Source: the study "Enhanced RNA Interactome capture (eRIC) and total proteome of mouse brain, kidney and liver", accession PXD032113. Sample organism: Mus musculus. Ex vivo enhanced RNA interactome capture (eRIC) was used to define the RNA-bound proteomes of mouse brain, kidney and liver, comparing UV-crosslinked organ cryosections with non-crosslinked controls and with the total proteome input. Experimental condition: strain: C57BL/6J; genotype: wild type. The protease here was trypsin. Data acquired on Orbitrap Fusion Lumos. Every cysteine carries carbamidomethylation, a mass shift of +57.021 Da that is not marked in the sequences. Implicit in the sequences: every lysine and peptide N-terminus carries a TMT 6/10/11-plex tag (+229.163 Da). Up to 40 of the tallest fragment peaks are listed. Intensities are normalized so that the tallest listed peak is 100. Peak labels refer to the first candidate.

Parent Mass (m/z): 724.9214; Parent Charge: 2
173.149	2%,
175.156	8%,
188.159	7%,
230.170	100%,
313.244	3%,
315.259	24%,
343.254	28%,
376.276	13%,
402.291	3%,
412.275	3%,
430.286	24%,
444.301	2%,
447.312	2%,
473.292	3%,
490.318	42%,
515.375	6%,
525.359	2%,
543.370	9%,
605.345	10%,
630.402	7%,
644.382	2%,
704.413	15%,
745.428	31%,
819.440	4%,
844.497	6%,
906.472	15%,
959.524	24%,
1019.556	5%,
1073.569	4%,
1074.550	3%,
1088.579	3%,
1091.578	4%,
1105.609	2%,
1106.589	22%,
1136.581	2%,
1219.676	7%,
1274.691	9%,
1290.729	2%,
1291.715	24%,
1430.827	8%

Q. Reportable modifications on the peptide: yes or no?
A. None to report.

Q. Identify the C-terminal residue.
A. Residue: lysine (K).

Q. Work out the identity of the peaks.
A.
intact tag: 230.170
y2: 490.318
b5: 745.428
b1: 343.254
a1: 315.259
b7: 959.524
b2: 430.286
y8: 1106.589
y6: 906.472
y4: 704.413
y1: 376.276
y3: 605.345
b3: 543.370
b4: 630.402
a3: 515.375
b6: 844.497
y7: 1019.556
b8: 1073.569
y5: 819.440
y8-H2O: 1088.579
a2: 402.291
b2-H2O: 412.275
y2-NH3: 473.292
b3-H2O: 525.359

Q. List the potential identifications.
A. ISISDVDNK 0.99

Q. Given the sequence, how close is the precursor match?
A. Theoretical m/z = 724.9217, thus error = -0.4 ppm.

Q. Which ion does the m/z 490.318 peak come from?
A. The m/z 490.318 peak is y2, meaning the last 2 residues (NK), charge 1+.

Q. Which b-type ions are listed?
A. b1, b2, b3, b4, b5, b6, b7 and b8.